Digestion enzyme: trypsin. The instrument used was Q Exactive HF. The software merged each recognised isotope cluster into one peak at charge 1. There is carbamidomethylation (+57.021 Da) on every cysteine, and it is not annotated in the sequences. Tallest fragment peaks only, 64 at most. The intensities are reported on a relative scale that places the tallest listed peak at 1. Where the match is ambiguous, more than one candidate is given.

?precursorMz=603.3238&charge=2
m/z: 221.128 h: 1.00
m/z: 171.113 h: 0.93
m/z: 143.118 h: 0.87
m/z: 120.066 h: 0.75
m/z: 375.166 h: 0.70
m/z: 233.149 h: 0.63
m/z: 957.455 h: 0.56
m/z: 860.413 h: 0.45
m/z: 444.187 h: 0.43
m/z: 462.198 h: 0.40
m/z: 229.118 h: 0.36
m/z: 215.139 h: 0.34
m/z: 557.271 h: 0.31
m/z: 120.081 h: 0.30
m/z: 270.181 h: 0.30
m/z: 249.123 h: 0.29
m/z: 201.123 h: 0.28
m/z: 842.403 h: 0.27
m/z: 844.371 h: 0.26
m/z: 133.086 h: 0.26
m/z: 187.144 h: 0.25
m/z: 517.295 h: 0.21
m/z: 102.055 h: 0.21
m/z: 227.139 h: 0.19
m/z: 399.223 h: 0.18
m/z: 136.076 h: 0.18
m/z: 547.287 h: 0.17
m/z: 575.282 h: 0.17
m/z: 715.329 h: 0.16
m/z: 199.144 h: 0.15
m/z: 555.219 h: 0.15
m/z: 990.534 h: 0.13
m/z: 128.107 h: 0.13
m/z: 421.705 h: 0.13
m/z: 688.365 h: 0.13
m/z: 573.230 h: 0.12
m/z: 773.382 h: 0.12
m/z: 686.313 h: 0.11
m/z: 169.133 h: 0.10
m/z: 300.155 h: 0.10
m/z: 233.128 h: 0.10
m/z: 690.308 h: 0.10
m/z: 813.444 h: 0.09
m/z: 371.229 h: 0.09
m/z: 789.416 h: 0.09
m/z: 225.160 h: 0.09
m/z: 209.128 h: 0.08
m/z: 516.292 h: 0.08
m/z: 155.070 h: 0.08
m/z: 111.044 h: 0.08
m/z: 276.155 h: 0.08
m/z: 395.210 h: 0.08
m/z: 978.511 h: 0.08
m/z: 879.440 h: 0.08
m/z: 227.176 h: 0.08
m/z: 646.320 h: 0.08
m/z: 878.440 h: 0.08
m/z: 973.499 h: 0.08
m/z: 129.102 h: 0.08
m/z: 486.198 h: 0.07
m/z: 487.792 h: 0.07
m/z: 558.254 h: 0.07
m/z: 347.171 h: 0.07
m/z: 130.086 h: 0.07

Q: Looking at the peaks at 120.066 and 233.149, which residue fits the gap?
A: With a residue mass of 113.084, leucine or isoleucine (L/I) matches the gap of 113.083.

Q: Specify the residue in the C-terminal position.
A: Threonine [T].

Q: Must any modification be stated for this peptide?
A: No, nothing to report.

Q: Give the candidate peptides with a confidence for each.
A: AVESRTTDLLT
Confidence in the match: confident, 98%

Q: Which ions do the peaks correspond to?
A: b2 (171.113), a2 (143.118), y1 (120.066), y2 (233.149), b8 (860.413), y2-H2O (215.139), b8-H2O (842.403), y1-H2O (102.055), b8-H2O^2+ (421.705), b3 (300.155), b9 (973.499)

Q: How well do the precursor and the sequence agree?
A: The theoretical value, m/z 603.3222, yields a relative error of +2.6 ppm.

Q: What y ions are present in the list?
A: y1 and y2.